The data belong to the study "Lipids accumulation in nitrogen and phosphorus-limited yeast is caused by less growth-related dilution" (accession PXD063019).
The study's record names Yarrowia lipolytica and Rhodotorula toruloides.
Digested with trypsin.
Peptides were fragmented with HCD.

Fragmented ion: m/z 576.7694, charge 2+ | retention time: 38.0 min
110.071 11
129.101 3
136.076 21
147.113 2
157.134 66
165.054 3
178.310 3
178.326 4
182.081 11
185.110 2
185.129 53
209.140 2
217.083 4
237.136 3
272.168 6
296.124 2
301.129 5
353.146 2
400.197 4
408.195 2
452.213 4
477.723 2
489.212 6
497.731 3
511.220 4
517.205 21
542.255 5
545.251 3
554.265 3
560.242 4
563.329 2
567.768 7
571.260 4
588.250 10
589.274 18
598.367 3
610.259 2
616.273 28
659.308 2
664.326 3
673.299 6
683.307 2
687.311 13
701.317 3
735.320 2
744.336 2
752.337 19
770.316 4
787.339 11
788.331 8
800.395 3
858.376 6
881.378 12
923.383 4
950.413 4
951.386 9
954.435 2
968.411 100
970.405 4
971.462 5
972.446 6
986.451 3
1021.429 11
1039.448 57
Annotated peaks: 182.081 y1; 296.124 y2; 353.146 y3; 452.213 y4; 589.274 y5; 752.337 y6; 881.378 y7; 968.411 y8; 1039.448 y9; 185.129 b2; 800.395 b7; 971.462 b9; 951.386 y8-NH3; 1021.429 y9-H2O; 511.220 y9-H2O^2; 954.435 b9-NH3; 477.723 b9-NH3^2; 157.134 a2; 567.768 precursor-H2O^2; 209.140 internal HV-CO; 217.083 internal SE; 237.136 internal HV; 301.129 internal YH; 400.197 internal YHV; 517.205 internal SEYH; 110.071 imm. H; 136.076 imm. Y
Sequence: IASEYHVGNY, probability 0.99
Modified residues: none | Theoretical neutral mass: 1151.5247 Da | Error: -0.4 ppm | Bonds covered: 9 of 9 | Neutral mass: 1151.524 Da | Order taken from the database: none